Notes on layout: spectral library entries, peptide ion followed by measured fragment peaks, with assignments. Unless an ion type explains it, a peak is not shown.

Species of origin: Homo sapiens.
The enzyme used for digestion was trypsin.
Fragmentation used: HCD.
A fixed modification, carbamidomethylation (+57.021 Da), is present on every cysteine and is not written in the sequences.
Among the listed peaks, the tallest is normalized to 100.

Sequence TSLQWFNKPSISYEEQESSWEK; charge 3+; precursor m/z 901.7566
'101.071','39' "immonium Q"
'102.055','18' "immonium E"
'120.080','38' "immonium F"
'129.102','100' "y1-H2O"
'130.086','31' "y1-NH3"
'136.075','70' "immonium Y"
'147.112','49' "y1"
'159.091','67' "immonium W"
'161.091','29' "a2"
'171.076','15' "b2-H2O"
'185.092','14' "int PS"
'189.086','44' "b2"
'201.123','21' "int SL"
'223.107','27' "y3-NH3++"
'240.097','17' "int EQ-H2O"
'242.149','57' "int LQ"
'243.145','26' "int NK"
'258.108','17' "int EQ"
'258.143','18' "y2-H2O"
'276.155','23' "y2"
'284.160','70' "b3-H2O"
'298.175','18' "int PSI"
'302.172','14' "b3"
'430.228','37' "b4"
'462.235','24' "y3"
'549.267','31' "y4"
'616.307','20' "b5"
'636.298','47' "y5"
'746.354','13' "b6-NH3"
'765.337','35' "y6"
'876.366','17' "y7-NH3"
'893.384','27' "y7"
'913.929','15' "y15++"
'1022.440','50' "y8"
'1044.470','20' "y17++"
'1137.514','38' "y18++"
'1151.483','46' "y9"
'1314.541','31' "y10"
'1401.580','48' "y11"
'1698.742','49' "y14"
ID confidence: confident, 99%

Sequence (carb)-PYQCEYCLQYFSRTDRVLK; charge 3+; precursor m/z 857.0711
'276.134','15' "a2"
'292.127','7' "int YQ"
'304.129','28' "b2"
'432.187','13' "b3"
'515.367','19' "y4"
'561.327','4' "y9++"
'561.831','4' "y9++ M+1"
'592.219','7' "b4"
'642.856','10' "y10++"
'706.886','9' "y11++"
'834.445','4' "y13-H2O++"
'834.936','4' "y13-NH3++"
'843.435','36' "y13++"
'916.453','8' "y14-NH3++"
'924.975','39' "y14++"
'980.486','7' "y15-H2O++"
'989.497','42' "y15++"
'1060.508','10' "y16-H2O++"
'1061.003','22' "y16-NH3++"
'1069.512','100' "y16++"
'1124.538','14' "y17-H2O++"
'1125.033','39' "y17-NH3++"
'1133.540','63' "y17++"
'1212.039','5' "b18++"
'1215.075','31' "y18++"
ID confidence: confident, 99%

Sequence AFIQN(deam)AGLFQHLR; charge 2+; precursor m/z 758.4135
'120.081','15' "immonium F"
'175.119','21' "y1"
'191.119','42' "a2"
'219.113','94' "b2"
'242.149','21' "int IQ"
'288.202','14' "y2"
'332.195','17' "b3"
'425.261','20' "y3"
'553.324','24' "y4"
'700.390','42' "y5"
'870.490','88' "y7"
'941.529','68' "y8"
'1056.560','100' "y9"
'1167.592','17' "y10-NH3"
'1184.610','46' "y10"
ID confidence: probable, 90%